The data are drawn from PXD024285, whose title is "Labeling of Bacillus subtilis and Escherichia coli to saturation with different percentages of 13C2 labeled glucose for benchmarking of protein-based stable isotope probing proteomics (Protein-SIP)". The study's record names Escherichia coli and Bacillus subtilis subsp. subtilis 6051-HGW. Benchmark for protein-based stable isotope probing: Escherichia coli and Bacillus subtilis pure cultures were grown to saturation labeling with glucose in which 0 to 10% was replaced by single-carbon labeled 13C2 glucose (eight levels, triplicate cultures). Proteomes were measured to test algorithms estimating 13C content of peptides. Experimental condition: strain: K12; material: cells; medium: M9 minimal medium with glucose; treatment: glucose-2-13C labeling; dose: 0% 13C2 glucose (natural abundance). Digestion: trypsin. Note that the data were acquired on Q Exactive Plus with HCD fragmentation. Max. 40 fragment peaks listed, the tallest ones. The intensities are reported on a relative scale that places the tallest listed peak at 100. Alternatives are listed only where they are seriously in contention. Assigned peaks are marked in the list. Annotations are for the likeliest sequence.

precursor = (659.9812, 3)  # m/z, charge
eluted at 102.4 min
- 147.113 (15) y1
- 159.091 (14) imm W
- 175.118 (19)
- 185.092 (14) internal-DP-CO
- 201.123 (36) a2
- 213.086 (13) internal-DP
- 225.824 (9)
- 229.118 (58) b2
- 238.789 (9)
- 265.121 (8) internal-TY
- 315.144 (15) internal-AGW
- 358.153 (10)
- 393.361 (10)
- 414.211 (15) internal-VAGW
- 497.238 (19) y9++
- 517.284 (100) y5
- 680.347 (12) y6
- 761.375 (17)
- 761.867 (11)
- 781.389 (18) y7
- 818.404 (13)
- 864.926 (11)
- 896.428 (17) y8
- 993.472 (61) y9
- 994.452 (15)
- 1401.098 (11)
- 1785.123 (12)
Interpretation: VEVAGWVEDPDTYPMAAK [probable, 90%]
Chemical formula: C89H132N20O29S | Matched intensity: 74% | Backbone bonds with an ion: 7 of 17 | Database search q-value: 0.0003 | Organism: Escherichia coli | Order not fixed by the main ion series: V1-E2, V3-D9, P14-A17